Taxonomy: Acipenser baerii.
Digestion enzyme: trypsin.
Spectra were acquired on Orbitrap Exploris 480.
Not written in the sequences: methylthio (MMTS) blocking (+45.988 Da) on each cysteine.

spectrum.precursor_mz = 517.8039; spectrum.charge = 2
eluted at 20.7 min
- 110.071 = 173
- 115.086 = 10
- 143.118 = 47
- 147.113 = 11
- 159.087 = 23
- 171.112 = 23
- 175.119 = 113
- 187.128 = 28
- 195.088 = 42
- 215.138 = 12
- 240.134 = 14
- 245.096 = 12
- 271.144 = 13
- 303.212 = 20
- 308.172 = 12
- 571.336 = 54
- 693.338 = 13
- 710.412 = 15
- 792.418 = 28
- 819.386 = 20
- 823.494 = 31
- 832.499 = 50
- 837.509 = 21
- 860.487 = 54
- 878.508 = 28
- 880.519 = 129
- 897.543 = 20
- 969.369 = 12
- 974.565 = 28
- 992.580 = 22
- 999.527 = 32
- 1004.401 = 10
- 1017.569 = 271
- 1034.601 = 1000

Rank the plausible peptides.
HGIRPLWR (almost certain, 99%)

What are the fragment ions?
y1: 175.119
y4: 571.336
y7: 897.543
b2: 195.088
b3: 308.172
b7: 860.487
y5-17: 710.412
y6-17: 823.494
y7-17: 880.519
a7: 832.499
p: 1034.601
imm. H: 110.071

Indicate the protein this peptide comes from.
Zona pellucida sperm-binding protein 3 (AOXY_G1256, A0AAD8LVY5, Acipenser oxyrinchus), residues 1122 to 1129 (other genes whose proteins hold it: 3).

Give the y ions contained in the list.
y1, y4 and y7.